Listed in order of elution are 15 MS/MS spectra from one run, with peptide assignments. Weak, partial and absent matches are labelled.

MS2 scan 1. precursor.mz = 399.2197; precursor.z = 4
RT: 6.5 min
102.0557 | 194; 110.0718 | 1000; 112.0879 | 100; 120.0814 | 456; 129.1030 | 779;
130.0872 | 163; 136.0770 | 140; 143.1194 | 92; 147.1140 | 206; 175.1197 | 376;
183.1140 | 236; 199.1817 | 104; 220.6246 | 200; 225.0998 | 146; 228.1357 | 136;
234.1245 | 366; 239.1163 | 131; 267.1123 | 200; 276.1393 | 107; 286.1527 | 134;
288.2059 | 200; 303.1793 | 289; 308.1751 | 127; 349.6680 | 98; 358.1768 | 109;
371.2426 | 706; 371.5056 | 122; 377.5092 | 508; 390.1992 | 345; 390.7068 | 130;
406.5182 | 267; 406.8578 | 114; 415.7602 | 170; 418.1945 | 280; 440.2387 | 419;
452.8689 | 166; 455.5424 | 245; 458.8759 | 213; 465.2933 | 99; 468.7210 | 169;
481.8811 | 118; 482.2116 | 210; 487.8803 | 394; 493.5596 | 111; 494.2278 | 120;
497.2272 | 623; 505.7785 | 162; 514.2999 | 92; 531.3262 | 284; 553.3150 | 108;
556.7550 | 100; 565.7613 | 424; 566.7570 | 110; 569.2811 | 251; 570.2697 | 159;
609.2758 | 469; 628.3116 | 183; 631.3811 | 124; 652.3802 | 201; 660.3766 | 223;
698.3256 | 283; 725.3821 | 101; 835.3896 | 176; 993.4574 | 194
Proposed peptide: KEYDEVAKKEVQK (90%)
Peaks accounted for: {"129.1030": "y1-H2O+", "371.2426": "y6-H2O++", "418.1945": "b7++", "147.1140": "y1+", "102.0557": "imm. E", "835.3896": "b7+", "415.7602": "y7++", "130.0872": "y1-NH3+", "136.0770": "imm. Y", "631.3811": "y5+", "465.2933": "y8++"}
Looks chimeric with: LNFSHGTHEEHGAR, charge 4, m/z 398.69; its peaks: y1+ 175.1197, b2+ 228.1357, y3+ 303.1793, y4+ 440.2387, y5+ 569.2811, y6+ 698.3256, y9+ 993.4574

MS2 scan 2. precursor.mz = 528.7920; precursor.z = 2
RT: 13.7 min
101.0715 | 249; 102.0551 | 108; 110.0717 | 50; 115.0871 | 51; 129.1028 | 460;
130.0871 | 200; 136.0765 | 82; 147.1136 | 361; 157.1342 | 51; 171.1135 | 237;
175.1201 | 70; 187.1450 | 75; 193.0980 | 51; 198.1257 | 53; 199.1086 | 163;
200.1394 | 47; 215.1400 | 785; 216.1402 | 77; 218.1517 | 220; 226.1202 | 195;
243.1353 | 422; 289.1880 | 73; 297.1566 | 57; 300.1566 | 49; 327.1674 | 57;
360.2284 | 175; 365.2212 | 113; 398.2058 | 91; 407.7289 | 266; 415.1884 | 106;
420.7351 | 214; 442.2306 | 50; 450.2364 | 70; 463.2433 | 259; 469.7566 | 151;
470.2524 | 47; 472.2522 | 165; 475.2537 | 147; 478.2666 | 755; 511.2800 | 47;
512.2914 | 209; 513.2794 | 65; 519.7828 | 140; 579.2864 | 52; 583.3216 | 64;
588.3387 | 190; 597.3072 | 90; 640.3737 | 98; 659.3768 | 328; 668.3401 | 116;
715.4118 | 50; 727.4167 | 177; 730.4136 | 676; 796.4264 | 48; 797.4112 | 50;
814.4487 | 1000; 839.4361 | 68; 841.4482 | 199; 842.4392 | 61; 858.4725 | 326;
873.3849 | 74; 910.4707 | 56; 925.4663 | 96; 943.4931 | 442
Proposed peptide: LESSKFFAK (99%)
Peaks accounted for: {"814.4487": "y7+", "215.1400": "a2+", "129.1028": "y1-H2O+", "943.4931": "y8+", "243.1353": "b2+", "147.1136": "y1+", "407.7289": "y7++", "463.2433": "y8-H2O++", "218.1517": "y2+", "512.2914": "y4+", "130.0871": "y1-NH3+", "727.4167": "y6+", "472.2522": "y8++", "519.7828": "precursor-H2O++", "365.2212": "y3+", "102.0551": "imm. E", "450.2364": "int. SSKF", "839.4361": "b7+", "910.4707": "b8+", "200.1394": "y2-H2O+"}

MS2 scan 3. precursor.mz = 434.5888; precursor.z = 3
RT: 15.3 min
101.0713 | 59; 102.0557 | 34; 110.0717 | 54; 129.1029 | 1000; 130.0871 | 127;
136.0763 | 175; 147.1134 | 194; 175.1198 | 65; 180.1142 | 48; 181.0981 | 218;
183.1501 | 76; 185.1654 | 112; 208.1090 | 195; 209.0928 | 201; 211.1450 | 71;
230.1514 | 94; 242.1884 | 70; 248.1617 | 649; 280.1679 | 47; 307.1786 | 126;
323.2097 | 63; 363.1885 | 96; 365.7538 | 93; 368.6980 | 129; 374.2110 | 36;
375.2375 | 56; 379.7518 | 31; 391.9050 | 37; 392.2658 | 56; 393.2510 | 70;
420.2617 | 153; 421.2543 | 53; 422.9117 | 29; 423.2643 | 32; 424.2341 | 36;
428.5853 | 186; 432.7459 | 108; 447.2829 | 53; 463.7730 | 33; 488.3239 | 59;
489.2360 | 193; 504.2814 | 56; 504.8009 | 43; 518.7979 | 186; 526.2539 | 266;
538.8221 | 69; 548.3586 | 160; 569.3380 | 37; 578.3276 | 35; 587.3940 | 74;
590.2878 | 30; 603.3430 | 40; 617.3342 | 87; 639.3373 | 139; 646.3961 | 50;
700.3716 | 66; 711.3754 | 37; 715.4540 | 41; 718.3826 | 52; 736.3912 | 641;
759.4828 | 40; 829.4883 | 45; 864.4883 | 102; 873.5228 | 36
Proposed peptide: QPVIKPLYDTK (99%)
Peaks accounted for: {"129.1029": "y1-H2O+", "248.1617": "y2+", "736.3912": "y6+", "526.2539": "y4+", "209.0928": "b2-NH3+", "208.1090": "b2-H2O+", "147.1134": "y1+", "489.2360": "int. PLYD", "428.5853": "precursor-H2O+++", "518.7979": "b9-H2O++", "136.0763": "imm. Y", "548.3586": "b5-H2O+", "420.2617": "b4-H2O+", "639.3373": "y5+", "368.6980": "y6++", "130.0871": "y1-NH3+", "307.1786": "b3-H2O+", "432.7459": "y7++", "864.4883": "y7+", "363.1885": "y3+", "230.1514": "y2-H2O+", "183.1501": "int. PL-CO", "211.1450": "int. PL", "242.1884": "int. IK", "538.8221": "y9++", "323.2097": "b6-H2O++", "101.0713": "a1+", "718.3826": "y6-H2O+", "646.3961": "b6-NH3+", "759.4828": "b7-NH3+", "391.9050": "y10+++", "424.2341": "y7-NH3++", "374.2110": "int. PLY", "578.3276": "b10++", "379.7518": "b7-H2O++", "590.2878": "int. PLYDT"}
Looks chimeric with: GPQVLLSR, charge 2, m/z 435.27; its peaks: y1+ 175.1198, y3+ 375.2375, y4+ 488.3239, y5+ 587.3940, y6+ 715.4540

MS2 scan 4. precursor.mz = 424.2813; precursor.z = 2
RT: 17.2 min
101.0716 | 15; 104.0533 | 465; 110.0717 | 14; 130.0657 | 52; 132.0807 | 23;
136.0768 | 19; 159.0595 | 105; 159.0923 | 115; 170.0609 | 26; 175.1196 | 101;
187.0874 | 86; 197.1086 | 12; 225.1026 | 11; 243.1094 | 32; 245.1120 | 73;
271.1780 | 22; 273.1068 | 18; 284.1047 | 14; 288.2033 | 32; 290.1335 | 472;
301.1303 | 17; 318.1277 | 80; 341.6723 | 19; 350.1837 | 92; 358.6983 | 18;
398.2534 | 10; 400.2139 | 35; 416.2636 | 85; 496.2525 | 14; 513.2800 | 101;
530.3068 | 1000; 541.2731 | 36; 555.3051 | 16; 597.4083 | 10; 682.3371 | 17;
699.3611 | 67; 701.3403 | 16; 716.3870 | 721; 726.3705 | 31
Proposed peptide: HLVLLPR (85%)
Peaks accounted for: {"175.1196": "y1+", "110.0717": "imm. H", "597.4083": "y5+"}

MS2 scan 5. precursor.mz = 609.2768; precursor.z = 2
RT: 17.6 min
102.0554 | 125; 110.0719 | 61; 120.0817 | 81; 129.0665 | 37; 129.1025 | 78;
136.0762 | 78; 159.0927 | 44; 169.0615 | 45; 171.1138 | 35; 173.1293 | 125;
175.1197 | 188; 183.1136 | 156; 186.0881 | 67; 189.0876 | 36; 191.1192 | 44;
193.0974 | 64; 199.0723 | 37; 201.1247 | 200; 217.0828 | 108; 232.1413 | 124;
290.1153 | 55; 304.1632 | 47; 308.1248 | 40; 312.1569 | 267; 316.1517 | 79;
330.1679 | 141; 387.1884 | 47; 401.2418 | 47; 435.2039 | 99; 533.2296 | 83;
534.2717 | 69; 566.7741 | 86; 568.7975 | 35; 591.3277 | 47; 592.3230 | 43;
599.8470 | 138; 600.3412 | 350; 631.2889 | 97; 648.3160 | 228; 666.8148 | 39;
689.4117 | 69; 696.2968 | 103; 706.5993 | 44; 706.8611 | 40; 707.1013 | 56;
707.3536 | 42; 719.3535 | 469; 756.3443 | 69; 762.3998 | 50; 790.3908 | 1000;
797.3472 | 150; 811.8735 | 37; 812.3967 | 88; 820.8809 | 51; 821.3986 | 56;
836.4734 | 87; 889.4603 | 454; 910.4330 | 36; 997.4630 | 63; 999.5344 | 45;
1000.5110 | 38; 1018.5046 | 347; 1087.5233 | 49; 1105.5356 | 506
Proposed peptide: GYSLTYGEDGR (90%)
Peaks accounted for: {"175.1197": "y1+", "797.3472": "y7+", "102.0554": "imm. E", "232.1413": "y2+", "696.2968": "y6+", "533.2296": "y5+", "136.0762": "imm. Y", "193.0974": "a2+", "997.4630": "y9+", "290.1153": "b3-H2O+", "308.1248": "b3+", "910.4330": "y8+"}
Looks chimeric with: ISEVAANVMER, charge 2, m/z 609.82; its peaks: b2+ 201.1247, y2+ 304.1632, b3+ 330.1679, y3+ 435.2039, y4+ 534.2717, y5+ 648.3160, y6+ 719.3535, y7+ 790.3908, y8+ 889.4603, y9+ 1018.5046, y10+ 1105.5356

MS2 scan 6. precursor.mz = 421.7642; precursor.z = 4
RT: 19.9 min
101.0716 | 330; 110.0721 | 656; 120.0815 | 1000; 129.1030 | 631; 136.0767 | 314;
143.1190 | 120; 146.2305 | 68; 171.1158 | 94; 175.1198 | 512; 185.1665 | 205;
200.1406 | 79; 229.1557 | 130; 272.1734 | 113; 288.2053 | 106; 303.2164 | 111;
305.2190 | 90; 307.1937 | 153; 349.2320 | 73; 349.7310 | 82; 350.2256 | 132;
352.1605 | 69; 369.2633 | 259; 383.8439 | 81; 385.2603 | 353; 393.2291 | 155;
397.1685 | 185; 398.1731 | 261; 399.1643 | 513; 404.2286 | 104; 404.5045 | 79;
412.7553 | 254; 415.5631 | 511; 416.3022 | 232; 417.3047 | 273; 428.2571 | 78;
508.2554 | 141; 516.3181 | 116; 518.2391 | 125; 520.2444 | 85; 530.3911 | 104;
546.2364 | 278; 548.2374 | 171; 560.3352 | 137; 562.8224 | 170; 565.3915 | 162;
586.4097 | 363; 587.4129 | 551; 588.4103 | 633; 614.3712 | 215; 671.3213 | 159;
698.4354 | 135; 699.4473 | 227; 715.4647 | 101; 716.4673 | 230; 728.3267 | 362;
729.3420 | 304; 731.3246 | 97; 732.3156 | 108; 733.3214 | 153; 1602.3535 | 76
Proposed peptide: RLVPVKLDSYKPLR (90%)
Peaks accounted for: {"175.1198": "y1+", "385.2603": "y3+", "136.0767": "imm. Y", "369.2633": "b3+", "565.3915": "b5+", "560.3352": "y9++", "288.2053": "y2+"}

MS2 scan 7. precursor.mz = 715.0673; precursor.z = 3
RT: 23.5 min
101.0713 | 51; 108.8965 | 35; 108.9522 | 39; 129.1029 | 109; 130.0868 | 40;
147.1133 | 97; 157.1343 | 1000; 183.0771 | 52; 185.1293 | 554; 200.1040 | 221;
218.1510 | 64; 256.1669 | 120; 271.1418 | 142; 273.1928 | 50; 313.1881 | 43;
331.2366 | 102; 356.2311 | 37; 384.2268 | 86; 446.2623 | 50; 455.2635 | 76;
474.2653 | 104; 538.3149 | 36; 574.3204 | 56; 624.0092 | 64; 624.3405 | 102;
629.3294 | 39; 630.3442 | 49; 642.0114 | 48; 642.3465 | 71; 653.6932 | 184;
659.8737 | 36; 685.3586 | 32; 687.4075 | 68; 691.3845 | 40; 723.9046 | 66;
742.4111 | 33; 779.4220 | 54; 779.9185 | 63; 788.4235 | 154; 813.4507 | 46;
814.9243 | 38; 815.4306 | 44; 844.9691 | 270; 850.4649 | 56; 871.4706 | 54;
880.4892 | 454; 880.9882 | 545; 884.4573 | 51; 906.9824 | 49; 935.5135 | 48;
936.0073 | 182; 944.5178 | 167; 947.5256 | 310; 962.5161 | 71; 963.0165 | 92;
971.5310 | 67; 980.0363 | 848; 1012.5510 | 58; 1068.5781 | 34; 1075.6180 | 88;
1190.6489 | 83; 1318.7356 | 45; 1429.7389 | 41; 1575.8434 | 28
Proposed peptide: AIAQAIEQKDKPYLQDLAK (99%)
Peaks accounted for: {"157.1343": "a2+", "980.0363": "y17++", "185.1293": "b2+", "880.9882": "y15++ isotope", "880.4892": "y15++", "947.5256": "y8+", "844.9691": "y14++", "200.1040": "int. AQ", "653.6932": "y17+++", "936.0073": "y16-NH3++", "944.5178": "y16++", "788.4235": "y13++", "271.1418": "int. AQA", "256.1669": "b3+", "129.1029": "y1-H2O+", "474.2653": "y8++", "331.2366": "y3+", "147.1133": "y1+", "1075.6180": "y9+", "384.2268": "b4+", "1190.6489": "y10+", "455.2635": "b5+", "687.4075": "y6+", "971.5310": "y17-NH3++", "723.9046": "y12++", "218.1510": "y2+", "779.9185": "y13-NH3++", "850.4649": "y7+", "574.3204": "y5+", "779.4220": "y13-H2O++", "101.0713": "imm. Q", "446.2623": "y4+", "906.9824": "b16++", "1318.7356": "y11+", "313.1881": "int. IAQ", "691.3845": "y18+++", "130.0868": "y1-NH3+", "356.2311": "a4+", "659.8737": "y11++", "538.3149": "y9++", "1068.5781": "b10+", "1575.8434": "y13+"}

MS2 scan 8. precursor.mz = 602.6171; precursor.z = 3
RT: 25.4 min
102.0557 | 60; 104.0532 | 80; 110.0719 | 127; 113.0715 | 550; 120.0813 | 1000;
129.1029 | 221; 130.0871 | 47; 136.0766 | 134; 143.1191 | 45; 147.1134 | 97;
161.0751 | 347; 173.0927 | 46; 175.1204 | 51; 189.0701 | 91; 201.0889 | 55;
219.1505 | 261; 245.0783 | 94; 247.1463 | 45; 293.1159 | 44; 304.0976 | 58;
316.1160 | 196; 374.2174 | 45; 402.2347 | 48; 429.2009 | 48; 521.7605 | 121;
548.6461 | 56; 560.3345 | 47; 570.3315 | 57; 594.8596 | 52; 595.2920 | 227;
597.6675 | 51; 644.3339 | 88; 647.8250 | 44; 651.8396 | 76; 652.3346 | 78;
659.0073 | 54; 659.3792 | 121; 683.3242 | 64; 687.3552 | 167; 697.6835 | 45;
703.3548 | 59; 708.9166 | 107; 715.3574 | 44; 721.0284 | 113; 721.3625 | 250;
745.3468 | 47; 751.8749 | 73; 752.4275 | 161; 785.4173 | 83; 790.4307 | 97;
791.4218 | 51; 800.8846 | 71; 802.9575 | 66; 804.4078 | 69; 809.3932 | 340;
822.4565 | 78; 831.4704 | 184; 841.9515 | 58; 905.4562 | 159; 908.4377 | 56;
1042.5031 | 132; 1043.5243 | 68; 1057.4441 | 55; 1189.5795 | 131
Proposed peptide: GMDEAIFHDTEAWRK (99%)
Peaks accounted for: {"120.0813": "imm. F", "161.0751": "a2+", "809.3932": "y13++", "595.2920": "y9++", "129.1029": "y1-H2O+", "316.1160": "int. DEA", "687.3552": "y11++", "905.4562": "y7+", "1042.5031": "y8+", "1189.5795": "y9+", "110.0719": "imm. H", "521.7605": "y8++", "147.1134": "y1+", "790.4307": "y6+", "245.0783": "int. DE", "189.0701": "b2+", "104.0532": "imm. M", "651.8396": "y10++", "751.8749": "y12++", "800.8846": "y13-NH3++", "102.0557": "imm. E", "304.0976": "b3+", "201.0889": "int. EA", "429.2009": "int. DEAI", "560.3345": "y4+", "130.0871": "y1-NH3+", "173.0927": "int. EA-CO"}

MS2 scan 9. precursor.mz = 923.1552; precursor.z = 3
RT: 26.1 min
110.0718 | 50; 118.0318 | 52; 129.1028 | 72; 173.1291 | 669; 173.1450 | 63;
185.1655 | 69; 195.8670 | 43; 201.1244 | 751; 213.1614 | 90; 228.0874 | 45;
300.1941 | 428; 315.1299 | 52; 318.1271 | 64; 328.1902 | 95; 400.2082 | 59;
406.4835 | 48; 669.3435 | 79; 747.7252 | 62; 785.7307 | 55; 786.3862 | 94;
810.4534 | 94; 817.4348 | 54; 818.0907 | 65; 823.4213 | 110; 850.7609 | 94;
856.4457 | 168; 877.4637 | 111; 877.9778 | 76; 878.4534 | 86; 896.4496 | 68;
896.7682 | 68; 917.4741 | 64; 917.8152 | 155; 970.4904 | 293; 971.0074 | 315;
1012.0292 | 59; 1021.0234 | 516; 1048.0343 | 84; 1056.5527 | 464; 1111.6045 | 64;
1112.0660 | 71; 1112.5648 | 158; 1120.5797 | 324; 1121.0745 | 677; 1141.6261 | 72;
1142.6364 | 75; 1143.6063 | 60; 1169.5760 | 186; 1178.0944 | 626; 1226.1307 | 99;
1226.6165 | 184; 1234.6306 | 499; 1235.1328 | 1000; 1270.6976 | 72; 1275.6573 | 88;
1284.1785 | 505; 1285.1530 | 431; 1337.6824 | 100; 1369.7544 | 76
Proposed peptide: TVVLDQATGEFRIPNGSIGHRWEGK (90%)
Peaks accounted for: {"1235.1328": "y22++ isotope", "201.1244": "b2+", "1121.0745": "y20++ isotope", "173.1291": "a2+", "1178.0944": "y21++", "1021.0234": "y18++", "1284.1785": "y23++", "1234.6306": "y22++", "1056.5527": "y19++", "300.1941": "b3+", "1120.5797": "y20++", "970.4904": "y17++", "1169.5760": "y21-NH3++", "856.4457": "y23+++", "1112.5648": "y20-NH3++ isotope", "917.8152": "precursor-NH3+++ isotope", "877.4637": "y15++", "823.4213": "y22+++", "1337.6824": "y12+", "1226.1307": "y22-NH3++", "328.1902": "int. VLD", "810.4534": "b8-H2O+", "213.1614": "int. VL", "1275.6573": "y23-NH3++", "1048.0343": "y19-NH3++", "669.3435": "y12++", "129.1028": "y1-H2O+", "1112.0660": "y20-NH3++", "185.1655": "int. VL-CO", "917.4741": "precursor-NH3+++", "1012.0292": "y18-H2O++", "315.1299": "int. DQA", "110.0718": "imm. H"}

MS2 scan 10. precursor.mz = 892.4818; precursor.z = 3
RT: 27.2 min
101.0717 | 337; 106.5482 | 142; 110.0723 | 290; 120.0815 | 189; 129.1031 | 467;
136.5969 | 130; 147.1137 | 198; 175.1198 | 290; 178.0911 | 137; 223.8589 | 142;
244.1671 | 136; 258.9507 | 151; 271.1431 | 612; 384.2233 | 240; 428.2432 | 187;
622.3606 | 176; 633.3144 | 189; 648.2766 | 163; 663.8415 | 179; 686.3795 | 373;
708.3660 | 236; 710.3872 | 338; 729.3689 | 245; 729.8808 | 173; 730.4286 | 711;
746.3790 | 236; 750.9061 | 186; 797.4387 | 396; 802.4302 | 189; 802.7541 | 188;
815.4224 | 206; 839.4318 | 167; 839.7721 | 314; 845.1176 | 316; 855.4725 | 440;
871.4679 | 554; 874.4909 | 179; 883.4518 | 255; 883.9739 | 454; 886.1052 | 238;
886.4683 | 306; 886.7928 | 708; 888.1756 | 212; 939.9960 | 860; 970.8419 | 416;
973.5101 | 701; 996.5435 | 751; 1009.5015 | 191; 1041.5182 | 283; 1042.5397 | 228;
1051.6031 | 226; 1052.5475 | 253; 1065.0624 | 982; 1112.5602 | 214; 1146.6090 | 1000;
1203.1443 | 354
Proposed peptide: AAQLYHLHLQEERIQDGVLNATR (99%)
Peaks accounted for: {"1146.6090": "y19++", "1065.0624": "y18++", "939.9960": "y16++", "996.5435": "y17++", "730.4286": "y7+", "886.7928": "precursor-NH3+++", "973.5101": "y9+", "271.1431": "b3+", "871.4679": "y15++", "797.4387": "b7+", "686.3795": "y12++", "1203.1443": "y20++", "101.0717": "imm. Q", "845.1176": "y21+++", "886.4683": "precursor-H2O+++", "110.0723": "imm. H", "175.1198": "y1+", "384.2233": "b4+", "708.3660": "b12-H2O++", "1042.5397": "b18-H2O++", "802.4302": "y20+++", "750.9061": "y13++"}

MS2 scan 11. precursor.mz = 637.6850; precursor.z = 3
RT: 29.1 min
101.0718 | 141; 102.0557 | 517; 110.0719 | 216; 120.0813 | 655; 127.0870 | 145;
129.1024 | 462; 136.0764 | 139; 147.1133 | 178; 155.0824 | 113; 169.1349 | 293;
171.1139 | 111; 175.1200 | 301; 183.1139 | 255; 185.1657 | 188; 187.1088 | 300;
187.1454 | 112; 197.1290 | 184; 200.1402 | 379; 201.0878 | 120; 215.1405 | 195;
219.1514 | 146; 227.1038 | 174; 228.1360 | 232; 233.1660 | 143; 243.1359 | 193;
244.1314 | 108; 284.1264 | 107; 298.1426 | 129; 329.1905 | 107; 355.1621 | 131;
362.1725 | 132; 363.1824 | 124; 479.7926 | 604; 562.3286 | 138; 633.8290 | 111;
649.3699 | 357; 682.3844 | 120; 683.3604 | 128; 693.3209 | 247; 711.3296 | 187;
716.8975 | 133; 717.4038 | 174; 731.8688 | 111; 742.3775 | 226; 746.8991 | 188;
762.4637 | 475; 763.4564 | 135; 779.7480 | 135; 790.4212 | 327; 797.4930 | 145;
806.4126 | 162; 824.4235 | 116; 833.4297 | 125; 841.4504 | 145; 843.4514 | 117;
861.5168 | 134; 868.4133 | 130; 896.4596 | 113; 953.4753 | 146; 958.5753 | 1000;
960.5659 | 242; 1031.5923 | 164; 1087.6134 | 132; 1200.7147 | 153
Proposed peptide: QVGPEAELEPVLSWKTK (99%)
Peaks accounted for: {"958.5753": "y8+", "479.7926": "y8++", "102.0557": "imm. E", "762.4637": "y6+", "129.1024": "y1-H2O+", "200.1402": "a2+", "649.3699": "y5+", "693.3209": "b7-H2O+", "228.1360": "b2+", "711.3296": "b7+", "147.1133": "y1+", "806.4126": "b8-H2O+", "1200.7147": "y10+", "953.4753": "b9+", "101.0718": "a1+", "562.3286": "y4+", "861.5168": "y7+", "1087.6134": "y9+", "355.1621": "int. GPEA", "298.1426": "int. PEA", "833.4297": "y15-H2O++", "824.4235": "b8+", "284.1264": "int. GPE"}

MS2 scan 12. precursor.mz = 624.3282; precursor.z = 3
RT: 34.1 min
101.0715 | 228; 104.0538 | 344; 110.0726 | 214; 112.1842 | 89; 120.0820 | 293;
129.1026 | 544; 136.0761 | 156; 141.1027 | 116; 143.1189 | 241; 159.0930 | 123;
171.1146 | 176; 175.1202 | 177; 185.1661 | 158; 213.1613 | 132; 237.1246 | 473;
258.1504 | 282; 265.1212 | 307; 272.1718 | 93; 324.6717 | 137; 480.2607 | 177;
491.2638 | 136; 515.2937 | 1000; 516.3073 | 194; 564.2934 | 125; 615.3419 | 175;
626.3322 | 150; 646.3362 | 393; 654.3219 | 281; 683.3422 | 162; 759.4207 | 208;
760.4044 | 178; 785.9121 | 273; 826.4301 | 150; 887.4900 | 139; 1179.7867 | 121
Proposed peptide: AVSPAGAEGLMQLMPATAR (90%)
Peaks accounted for: {"515.2937": "y5+", "646.3362": "y6+", "104.0538": "imm. M", "258.1504": "y5++", "143.1189": "a2+", "101.0715": "imm. Q", "759.4207": "y7+", "175.1202": "y1+", "171.1146": "b2+", "683.3422": "b8+", "887.4900": "y8+"}

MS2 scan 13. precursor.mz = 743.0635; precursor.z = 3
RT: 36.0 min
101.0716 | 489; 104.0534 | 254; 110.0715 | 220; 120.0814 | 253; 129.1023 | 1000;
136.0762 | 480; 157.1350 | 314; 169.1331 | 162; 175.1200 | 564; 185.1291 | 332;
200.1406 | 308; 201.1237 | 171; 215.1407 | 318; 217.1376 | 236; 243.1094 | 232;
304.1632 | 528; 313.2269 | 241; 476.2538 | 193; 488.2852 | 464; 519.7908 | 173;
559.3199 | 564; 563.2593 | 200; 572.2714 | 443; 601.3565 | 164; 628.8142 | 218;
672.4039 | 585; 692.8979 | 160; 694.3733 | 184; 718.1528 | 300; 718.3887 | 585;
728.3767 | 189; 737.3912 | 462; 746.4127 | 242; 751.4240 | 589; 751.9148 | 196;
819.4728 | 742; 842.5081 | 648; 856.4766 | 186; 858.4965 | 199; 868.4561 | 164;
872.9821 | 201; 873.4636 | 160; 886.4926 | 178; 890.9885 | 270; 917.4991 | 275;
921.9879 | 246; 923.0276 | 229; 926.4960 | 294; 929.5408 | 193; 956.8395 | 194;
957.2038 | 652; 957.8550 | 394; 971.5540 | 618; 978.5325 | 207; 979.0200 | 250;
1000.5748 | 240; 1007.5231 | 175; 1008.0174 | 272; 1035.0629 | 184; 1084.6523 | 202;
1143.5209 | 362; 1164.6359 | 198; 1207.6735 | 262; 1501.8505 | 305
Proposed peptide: LTTREPDDSQLEVALAALER (90%)
Peaks accounted for: {"842.5081": "y8+", "971.5540": "y9+", "672.4039": "y6+", "175.1200": "y1+", "559.3199": "y5+", "304.1632": "y2+", "101.0716": "imm. Q", "488.2852": "y4+", "737.3912": "precursor-NH3+++", "572.2714": "b10++", "1143.5209": "b10+", "215.1407": "b2+", "628.8142": "b11++", "1084.6523": "y10+", "563.2593": "b10-H2O++"}

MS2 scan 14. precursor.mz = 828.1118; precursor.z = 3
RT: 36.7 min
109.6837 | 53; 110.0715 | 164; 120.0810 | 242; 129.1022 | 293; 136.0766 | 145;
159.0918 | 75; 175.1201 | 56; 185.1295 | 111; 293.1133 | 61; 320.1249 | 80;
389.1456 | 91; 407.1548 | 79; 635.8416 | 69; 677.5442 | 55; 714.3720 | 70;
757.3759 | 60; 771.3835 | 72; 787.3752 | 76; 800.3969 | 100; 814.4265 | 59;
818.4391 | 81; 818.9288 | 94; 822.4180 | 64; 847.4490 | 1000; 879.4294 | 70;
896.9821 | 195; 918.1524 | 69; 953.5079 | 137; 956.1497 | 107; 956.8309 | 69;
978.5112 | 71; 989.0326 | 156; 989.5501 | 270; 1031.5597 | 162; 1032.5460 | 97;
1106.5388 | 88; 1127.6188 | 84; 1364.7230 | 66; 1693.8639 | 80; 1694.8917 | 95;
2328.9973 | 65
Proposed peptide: DGFSVALVPTMGYLHEGHLALVR (90%)
Peaks accounted for: {"847.4490": "y15++", "120.0810": "imm. F", "896.9821": "y16++", "110.0715": "imm. H", "1031.5597": "y9+", "989.0326": "y18++", "136.0766": "imm. Y", "953.5079": "y17++", "185.1295": "int. AL", "389.1456": "b4-H2O+", "1127.6188": "y10-NH3+", "320.1249": "b3+", "1693.8639": "y15+", "407.1548": "b4+", "1364.7230": "y12+", "822.4180": "precursor-NH3+++", "175.1201": "y1+"}

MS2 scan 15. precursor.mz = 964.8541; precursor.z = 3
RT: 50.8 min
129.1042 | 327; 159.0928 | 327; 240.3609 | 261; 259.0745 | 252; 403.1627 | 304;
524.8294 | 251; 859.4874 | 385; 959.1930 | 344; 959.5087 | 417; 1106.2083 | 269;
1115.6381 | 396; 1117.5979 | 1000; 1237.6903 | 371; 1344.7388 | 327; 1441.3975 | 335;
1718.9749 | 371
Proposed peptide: QYQGWGQITLPYLVKPEFLEDLVR (60%)
Peaks accounted for: {"1117.5979": "y9+", "1115.6381": "y19++", "859.4874": "y14++", "1344.7388": "y11+", "159.0928": "imm. W", "403.1627": "b3-NH3+"}

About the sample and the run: Taxonomy: Acididesulfobacillus acetoxydans. Conditions of this sample: strain: DSM 29876; material: cells; medium: anoxic basal medium with glycerol and yeast extract; time: mid-exponential phase; treatment: nitrate as electron acceptor (20 mM nitrate). Cleaved with trypsin. Recorded with HCD fragmentation (instrument: Orbitrap Exploris 480).